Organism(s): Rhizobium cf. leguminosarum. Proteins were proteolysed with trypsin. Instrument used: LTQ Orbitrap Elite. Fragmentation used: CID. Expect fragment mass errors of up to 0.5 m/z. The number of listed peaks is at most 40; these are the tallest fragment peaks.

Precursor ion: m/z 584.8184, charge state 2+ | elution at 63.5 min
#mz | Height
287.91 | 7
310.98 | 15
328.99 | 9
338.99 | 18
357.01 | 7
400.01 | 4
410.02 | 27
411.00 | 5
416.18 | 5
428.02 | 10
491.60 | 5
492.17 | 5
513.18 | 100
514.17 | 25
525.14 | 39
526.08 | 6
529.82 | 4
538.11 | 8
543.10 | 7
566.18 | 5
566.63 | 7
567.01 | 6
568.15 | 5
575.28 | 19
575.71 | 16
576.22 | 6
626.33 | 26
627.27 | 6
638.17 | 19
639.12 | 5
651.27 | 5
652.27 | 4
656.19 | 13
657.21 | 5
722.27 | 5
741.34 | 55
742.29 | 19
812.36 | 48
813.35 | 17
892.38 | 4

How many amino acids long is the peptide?
It has 12 residues.

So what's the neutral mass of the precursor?
Taking the proton mass 1.00728 off the m/z and then multiplying by 2 gives 1167.622 Da.

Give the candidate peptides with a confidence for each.
EGGLADLPGALR (confident)

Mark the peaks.
mz,ion
328.99,a4
338.99,b4-H2O
357.01,b4
400.01,a5
410.02,b5-H2O
411.00,b5-H2O iso1
416.18,y4
428.02,b5
513.18,y5
514.17,y5 iso1
525.14,b6-H2O
526.08,b6-H2O iso1
543.10,b6
575.71,p-H2O²⁺
626.33,y6
627.27,y6 iso1
638.17,b7-H2O
639.12,b7-H2O iso1
656.19,b7
657.21,b7 iso1
741.34,y7
742.29,y7 iso1
812.36,y8
813.35,y8 iso1

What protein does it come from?
Aldolase (A4U53_03430, A0A179BLV0, Rhizobium leguminosarum), residues 36 to 47; it is shared, with other genes numbering 9.